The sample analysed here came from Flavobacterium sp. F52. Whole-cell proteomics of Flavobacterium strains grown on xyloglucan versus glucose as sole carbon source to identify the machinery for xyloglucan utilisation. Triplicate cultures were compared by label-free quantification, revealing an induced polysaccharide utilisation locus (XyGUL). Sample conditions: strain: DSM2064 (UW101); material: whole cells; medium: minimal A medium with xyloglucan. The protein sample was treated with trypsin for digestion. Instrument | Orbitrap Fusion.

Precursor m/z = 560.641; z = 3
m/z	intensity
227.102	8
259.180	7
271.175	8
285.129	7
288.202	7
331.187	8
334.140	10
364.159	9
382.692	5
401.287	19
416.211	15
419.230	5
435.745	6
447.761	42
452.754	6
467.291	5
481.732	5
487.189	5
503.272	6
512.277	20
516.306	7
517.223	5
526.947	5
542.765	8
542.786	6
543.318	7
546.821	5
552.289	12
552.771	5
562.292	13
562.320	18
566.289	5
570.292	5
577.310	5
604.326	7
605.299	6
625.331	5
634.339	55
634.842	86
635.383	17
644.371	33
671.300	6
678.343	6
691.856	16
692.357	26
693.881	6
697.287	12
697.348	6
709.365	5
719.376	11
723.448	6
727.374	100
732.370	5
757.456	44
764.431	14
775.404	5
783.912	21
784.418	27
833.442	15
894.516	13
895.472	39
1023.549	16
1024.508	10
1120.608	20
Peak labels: 288.202 (y2); 401.287 (y3); 516.306 (y4); 644.371 (y5); 757.456 (y6); 894.516 (y7); 447.761 (y7 2+); 1023.549 (y8); 512.277 (y8 2+); 1120.608 (y9); 634.339 (y10 2+); 691.856 (y11 2+); 727.374 (y12 2+); 783.912 (y13 2+); 271.175 (y2-NH3); 503.272 (y8-H2O 2+); 552.289 (y9-NH3 2+); 625.331 (y10-H2O 2+); 775.404 (y13-NH3 2+); 227.102 (int PE); 334.140 (int ADF); 364.159 (int PEH); 605.299 (int PEHLQ); 692.357 (y11 2+ isotope); 784.418 (y13 2+ isotope)
Ranked matches:
1. LLADFPEHLQDILR (99%)
Modifications: none
Calculated monoisotopic mass: 1678.9043 Da
Cleavages seen: 12 of 13
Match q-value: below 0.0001
Neutral mass: 1678.901 Da
Order taken from the database: L13-R14